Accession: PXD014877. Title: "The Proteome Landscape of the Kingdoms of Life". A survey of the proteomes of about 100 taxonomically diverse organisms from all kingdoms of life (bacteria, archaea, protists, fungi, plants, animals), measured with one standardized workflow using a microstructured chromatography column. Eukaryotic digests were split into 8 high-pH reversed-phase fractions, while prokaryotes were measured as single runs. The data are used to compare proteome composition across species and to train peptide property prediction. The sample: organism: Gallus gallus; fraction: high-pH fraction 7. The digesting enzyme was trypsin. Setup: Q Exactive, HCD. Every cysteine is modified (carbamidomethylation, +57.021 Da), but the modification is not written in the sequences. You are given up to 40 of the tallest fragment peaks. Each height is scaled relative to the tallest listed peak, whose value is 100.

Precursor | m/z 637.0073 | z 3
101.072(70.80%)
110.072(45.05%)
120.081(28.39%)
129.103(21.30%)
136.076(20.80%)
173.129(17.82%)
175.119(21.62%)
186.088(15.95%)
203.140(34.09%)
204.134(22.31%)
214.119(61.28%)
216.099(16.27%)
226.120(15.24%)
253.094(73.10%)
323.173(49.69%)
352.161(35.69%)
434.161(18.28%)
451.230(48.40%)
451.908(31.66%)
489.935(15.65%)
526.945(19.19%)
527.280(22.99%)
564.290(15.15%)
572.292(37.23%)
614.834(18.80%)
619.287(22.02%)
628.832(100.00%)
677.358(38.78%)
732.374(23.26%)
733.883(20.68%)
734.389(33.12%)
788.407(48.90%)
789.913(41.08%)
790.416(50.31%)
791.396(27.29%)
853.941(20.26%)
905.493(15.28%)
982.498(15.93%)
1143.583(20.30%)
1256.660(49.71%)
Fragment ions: 203.140 (y2) | 253.094 (b2) | 352.161 (b3) | 1143.583 (b9) | 572.292 (b9^2) | 1256.660 (b10) | 628.832 (b10^2) | 677.358 (b11^2) | 789.913 (b13^2) | 853.941 (b14^2) | 323.173 (int. PPQ) | 451.230 (int. PPQQ) | 101.072 (imm. Q) | 110.072 (imm. H) | 136.076 (imm. Y) | 790.416 (b13^2 M+1)
Suggested sequence: DHVYLQLHHLPPQQLA (0.90)
PTMs: none
Formula: C88H133N25O23
Precursor mass error: -0.3 ppm
Matched intensity: 56%
Bonds covered: 7 of 15
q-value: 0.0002